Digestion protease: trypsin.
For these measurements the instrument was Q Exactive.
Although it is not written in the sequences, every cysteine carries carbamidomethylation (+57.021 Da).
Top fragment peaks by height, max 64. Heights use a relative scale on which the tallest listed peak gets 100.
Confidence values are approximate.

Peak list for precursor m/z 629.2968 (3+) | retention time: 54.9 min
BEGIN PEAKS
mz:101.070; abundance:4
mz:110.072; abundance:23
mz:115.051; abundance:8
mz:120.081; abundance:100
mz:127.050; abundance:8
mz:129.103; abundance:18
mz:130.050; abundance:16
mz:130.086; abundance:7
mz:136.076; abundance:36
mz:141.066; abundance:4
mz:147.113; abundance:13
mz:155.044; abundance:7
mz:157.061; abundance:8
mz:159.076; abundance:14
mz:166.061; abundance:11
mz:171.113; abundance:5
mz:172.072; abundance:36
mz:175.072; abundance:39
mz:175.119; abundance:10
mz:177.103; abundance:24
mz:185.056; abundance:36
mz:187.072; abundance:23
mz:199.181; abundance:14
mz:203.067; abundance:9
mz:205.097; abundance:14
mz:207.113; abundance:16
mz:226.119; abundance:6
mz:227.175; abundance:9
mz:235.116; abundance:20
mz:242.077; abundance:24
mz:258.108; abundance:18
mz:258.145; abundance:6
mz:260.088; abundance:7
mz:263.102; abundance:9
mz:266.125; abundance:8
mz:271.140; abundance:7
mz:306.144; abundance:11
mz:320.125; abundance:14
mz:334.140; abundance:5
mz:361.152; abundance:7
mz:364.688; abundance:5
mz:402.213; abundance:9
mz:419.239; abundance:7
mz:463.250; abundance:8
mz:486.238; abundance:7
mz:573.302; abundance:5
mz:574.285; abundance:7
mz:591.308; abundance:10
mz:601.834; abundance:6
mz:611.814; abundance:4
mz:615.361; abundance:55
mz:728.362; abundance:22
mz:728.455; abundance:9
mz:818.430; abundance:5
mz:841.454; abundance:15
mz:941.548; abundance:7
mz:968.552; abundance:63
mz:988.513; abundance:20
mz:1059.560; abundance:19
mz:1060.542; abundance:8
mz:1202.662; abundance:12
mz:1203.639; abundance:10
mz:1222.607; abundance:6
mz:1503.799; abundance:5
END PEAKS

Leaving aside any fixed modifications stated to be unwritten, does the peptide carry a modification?
None.

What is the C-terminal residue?
Lysine [K].

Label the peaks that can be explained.
Imm-F	120.081
a2	175.072
Imm-Y	136.076
b2-H2O	185.056
internal GF-CO	177.103
b3-H2O	242.077
Imm-H	110.072
internal DA	187.072
y6	728.362
y8	988.513
y9	1059.560
internal DAA	258.108
y1-H2O	129.103
y7	841.454
internal DA-CO	159.076
internal GFD	320.125
internal GF	205.097
y1	147.113
internal AAY	306.144
y5	591.308
b2	203.067
internal FD	263.102
y4	463.250
internal HQ	266.125
y1-NH3	130.086
y5-NH3	574.285
b3	260.088
y10	1222.607
y2-NH3	258.145
y6++	364.688
internal FDA	334.140
y5-H2O	573.302
y10++	611.814
Imm-Q	101.070

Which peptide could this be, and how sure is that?
1. DSGFDAAYAFIHQTSQK (confident)
Another precursor seems to contribute: GNVLGLMPHPENNIIIR (3+), giving b2 172.072, y1 175.119, b3 271.140, y8 968.552, y10 1202.662, y13 1503.799